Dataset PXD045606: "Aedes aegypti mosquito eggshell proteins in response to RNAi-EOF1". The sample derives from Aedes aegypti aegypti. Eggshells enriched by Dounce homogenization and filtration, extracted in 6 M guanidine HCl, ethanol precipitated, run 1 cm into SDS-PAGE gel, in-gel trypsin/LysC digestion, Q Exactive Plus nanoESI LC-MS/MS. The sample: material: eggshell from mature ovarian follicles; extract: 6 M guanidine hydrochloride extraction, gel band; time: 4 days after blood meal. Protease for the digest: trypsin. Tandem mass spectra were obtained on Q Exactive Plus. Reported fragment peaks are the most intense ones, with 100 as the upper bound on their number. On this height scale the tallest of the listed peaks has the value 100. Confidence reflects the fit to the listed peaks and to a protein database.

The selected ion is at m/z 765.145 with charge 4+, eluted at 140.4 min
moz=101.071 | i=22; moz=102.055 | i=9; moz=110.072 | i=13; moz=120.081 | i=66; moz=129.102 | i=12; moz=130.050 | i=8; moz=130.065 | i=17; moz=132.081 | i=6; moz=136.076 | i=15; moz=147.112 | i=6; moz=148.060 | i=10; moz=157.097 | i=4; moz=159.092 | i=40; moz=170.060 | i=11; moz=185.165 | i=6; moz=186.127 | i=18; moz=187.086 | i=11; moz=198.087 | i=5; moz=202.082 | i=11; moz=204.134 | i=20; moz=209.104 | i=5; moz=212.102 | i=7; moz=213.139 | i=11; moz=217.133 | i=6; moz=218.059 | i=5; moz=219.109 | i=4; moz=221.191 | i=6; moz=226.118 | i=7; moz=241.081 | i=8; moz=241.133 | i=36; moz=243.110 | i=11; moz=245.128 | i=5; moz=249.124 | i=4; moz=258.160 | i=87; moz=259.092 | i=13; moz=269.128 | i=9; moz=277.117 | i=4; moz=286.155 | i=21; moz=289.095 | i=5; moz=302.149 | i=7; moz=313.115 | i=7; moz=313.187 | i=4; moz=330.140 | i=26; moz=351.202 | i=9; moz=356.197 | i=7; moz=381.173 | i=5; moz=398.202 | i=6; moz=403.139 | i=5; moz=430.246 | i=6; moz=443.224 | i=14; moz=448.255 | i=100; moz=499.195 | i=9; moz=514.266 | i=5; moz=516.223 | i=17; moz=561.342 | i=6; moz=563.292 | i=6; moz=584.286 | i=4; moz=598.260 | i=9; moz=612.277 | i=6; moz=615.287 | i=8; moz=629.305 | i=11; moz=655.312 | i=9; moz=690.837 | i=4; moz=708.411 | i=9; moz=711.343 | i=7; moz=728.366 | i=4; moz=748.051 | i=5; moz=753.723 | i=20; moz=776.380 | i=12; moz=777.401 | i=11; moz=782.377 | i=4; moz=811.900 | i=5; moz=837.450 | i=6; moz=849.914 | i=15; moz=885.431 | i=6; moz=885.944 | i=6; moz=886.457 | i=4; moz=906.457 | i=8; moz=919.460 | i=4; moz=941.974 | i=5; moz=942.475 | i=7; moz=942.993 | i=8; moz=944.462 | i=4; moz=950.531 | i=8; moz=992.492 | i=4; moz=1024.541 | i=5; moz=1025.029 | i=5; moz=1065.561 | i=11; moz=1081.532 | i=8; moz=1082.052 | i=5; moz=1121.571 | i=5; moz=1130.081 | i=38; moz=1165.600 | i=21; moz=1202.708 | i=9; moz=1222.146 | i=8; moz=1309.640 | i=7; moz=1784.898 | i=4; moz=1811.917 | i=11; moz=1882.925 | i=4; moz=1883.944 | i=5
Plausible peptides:
1) WVSNQLAPNYNALRDHIDLEFIPFGK - secure
Modified residues: none
Calculated monoisotopic mass: 3056.5508 Da
From protein: Putative gamma-interferon inducible lysosomal thiol reductase (110678498, A0A0P6IX56)
Taxon: Aedes aegypti
Residues the ladder does not order: W1-V2, S3-Q5, P8-N9, N11-I17
Peaks accounted for:
101.071,Imm-Q
102.055,Imm-E
110.072,Imm-H
120.081,Imm-F
129.102,y1-18
136.076,Imm-Y
147.112,y1
159.092,Imm-W
202.082,internal SN
204.134,y2
212.102,internal PN
217.133,internal PF-28
243.110,internal NQ
245.128,internal PF
249.124,internal EF-28
258.160,a2
277.117,internal EF
286.155,b2
302.149,internal PFG
313.187,internal QLA
330.140,internal SNQ
351.202,y3
430.246,y4-18
443.224,internal SNQL
448.255,y4
561.342,y5
598.260,b5-17
615.287,b5
708.411,y6
711.343,b6-17
728.366,b6
753.723,y19^3
777.401,y20^3
782.377,b7-17
837.450,y7
942.993,y16^2
950.531,y8
992.492,b9-18
1024.541,y17^2
1065.561,y9
1121.571,y19-17^2
1130.081,y19^2
1165.600,y20^2
1222.146,y21^2